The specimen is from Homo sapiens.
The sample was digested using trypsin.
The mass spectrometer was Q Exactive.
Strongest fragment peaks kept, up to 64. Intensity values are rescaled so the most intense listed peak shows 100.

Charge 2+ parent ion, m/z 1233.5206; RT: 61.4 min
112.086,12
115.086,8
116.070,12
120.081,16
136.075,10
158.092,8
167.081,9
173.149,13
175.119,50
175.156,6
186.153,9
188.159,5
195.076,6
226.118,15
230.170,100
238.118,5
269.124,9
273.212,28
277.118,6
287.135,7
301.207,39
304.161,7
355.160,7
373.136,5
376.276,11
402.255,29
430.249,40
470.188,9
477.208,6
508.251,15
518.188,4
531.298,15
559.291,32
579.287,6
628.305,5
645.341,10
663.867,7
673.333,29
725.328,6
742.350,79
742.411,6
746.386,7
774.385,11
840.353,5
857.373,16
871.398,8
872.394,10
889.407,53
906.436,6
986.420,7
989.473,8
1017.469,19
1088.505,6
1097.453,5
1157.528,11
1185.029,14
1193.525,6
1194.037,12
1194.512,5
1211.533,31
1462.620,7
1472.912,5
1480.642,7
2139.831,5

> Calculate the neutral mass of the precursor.
Computed: 2465.027 Da. Method: (m/z − 1.00728) × 2.

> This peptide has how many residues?
It contains 19 residues.

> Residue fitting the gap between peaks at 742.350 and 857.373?
The separation is 115.023, consistent with aspartate (D) at residue mass 115.027.

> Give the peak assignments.
175.119  y1 +R
304.161  y2 +E
508.251  y4 +GF
579.287  y5 +A
742.350  y6 +Y
857.373  y7 +D
986.420  y8 +E
1211.533  y10 +PQ
301.207  b1 +(tmt)-A
430.249  b2 +E
559.291  b3 +E
673.333  b4 +N
774.385  b5 +T
889.407  b6 +D
1017.469  b7 +Q
1088.505  b8 +A
158.092  y1-17
287.135  y2-17
725.328  y6-17
840.353  y7-17
1097.453  y9-17
1193.525  y10-18
1194.512  y10-17
871.398  b6-18
1157.528  b9-98
273.212  a1
402.255  a2
531.298  a3
645.341  a4
746.386  a5
989.473  a7
226.118  internal-PQ
277.118  internal-FE
355.160  internal-PQE
373.136  internal-EEN
470.188  internal-PQED
112.086  imm(R-17)
120.081  imm(F)
136.075  imm(Y)
230.170  cleaved tag

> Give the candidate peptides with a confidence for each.
1) (tmt)-AEENTDQAS(ph)PQEDYAGFER - confident, 99%

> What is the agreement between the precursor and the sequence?
The calculated m/z comes out at 1233.5184, for an error of +1.8 ppm.

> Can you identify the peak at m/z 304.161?
You are looking at y2 at m/z 304.161, which corresponds to the last 2 residues (ER), charge 1+.

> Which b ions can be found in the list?
b1, b2, b3, b4, b5, b6, b7 and b8.